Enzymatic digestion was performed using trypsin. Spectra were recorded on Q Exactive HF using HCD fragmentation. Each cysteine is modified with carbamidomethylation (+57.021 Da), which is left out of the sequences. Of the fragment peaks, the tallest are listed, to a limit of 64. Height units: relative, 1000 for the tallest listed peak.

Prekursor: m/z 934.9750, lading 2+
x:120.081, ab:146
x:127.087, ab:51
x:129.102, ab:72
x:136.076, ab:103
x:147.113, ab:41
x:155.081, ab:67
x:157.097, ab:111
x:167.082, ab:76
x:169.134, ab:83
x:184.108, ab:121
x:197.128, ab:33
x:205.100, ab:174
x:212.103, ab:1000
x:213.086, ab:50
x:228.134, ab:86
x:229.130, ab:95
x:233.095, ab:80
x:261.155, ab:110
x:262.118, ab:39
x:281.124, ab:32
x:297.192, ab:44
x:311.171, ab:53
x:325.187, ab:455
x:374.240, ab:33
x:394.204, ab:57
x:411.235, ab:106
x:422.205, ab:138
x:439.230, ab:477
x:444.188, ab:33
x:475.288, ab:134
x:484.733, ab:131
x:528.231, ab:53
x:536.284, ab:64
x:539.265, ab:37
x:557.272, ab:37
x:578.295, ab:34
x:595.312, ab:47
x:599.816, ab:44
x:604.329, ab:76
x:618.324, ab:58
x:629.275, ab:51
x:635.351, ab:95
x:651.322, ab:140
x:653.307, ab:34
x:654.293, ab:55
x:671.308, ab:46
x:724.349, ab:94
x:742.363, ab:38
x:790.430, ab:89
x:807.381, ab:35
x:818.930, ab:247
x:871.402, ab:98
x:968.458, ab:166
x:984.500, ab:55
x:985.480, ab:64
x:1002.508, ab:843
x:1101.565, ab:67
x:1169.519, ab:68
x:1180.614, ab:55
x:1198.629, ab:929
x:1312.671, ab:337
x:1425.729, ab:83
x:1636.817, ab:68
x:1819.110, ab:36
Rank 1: TMPNLNPVPDSVETLNK
Certainty: 99%
Alternative assignments: none
PTMs: none
Calculated mass: 1867.9350 Da
Error: +0.3 ppm
Explained intensity: 75%
Cleavages seen: 12 of 16
Neutral mass: 1867.935 Da
Peak annotations: 129.102 is y1-H2O, 147.113 is y1, 169.134 is int. PV-CO, 184.108 is int. PN-CO, 197.128 is int. PV, 205.100 is a2, 212.103 is int. PN, 213.086 is int. PD, 228.134 is int. NL, 233.095 is b2, 261.155 is y2, 311.171 is int. NPV, 325.187 is int. PNL, 374.240 is y3, 439.230 is int. PNLN, 444.188 is b4, 475.288 is y4, 528.231 is int. PDSVE, 536.284 is int. PNLNP, 539.265 is b5-H2O, 557.272 is b5, 599.816 is y11^2+, 604.329 is y5, 629.275 is int. PDSVET, 635.351 is int. PNLNPV, 653.307 is b6-H2O, 654.293 is b6-NH3, 671.308 is b6, 790.430 is y7, 818.930 is y15^2+, 984.500 is y9-H2O, 985.480 is y9-NH3, 1002.508 is y9, 1101.565 is y10, 1180.614 is y11-H2O, 1198.629 is y11, 1312.671 is y12